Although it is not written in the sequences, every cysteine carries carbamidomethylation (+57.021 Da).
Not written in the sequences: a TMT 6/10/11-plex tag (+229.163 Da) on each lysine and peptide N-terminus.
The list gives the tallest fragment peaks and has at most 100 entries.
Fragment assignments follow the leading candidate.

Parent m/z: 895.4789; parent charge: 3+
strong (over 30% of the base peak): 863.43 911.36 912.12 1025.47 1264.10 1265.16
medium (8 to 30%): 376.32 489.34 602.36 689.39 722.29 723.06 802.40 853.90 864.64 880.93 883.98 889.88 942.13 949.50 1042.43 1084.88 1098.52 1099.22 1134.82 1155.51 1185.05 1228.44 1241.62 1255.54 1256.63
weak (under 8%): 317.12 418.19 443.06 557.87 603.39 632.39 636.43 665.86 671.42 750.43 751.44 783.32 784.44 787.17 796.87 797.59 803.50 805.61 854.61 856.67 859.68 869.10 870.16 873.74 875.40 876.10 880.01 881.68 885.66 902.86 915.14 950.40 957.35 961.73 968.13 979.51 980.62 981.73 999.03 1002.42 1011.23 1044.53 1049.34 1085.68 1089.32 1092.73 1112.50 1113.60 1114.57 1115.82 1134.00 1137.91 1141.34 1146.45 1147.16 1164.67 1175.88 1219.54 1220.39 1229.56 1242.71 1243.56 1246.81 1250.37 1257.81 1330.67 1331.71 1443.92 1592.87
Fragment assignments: y1+ 376.32, y3+ 636.43, y4+ 750.43, y5+ 863.43, y7+ 1092.73, y9+ 1330.67, y9++ 665.86, y10++ 722.29, y13++ 942.13, y15++ 1042.43, y18++ 1185.05, b1+ 317.12, b2+ 418.19, b4+ 602.36, b5+ 689.39, b6+ 802.40, b7+ 949.50, b8+ 1112.50, b9+ 1241.62, b12+ 1592.87, b13++ 853.90, b14++ 911.36, b16++ 1025.47, b18++ 1155.51, b5-H2O+ 671.42, b6-H2O+ 784.44, y2+ or b3+ 489.34, y16++ or b17++ 1098.52, precursor-H2O+++ 889.88, b4+ M+1 603.39, y4+ M+1 751.44, b6+ M+1 803.50, b7+ M+1 950.40, b8+ M+1 1113.60, b9+ M+1 1242.71, y9+ M+1 1331.71
Best match: STAISLFYELSENDLNFIK with a sodium ion in place of a proton (+21.982 Da) (unlocalised)
Assignment confidence: probable
Protein match: Elongation factor 2 (EEF2, P13639)
Observed mass: 2683.415 Da

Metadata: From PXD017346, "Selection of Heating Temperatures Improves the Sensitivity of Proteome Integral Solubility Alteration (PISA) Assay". Sample: Homo sapiens. Sample conditions: material: cell line lysate. Protease used: trypsin. Fragmentation: CID; instrument: Orbitrap Fusion. Low-resolution MS/MS; allow 0.5 m/z on fragment masses.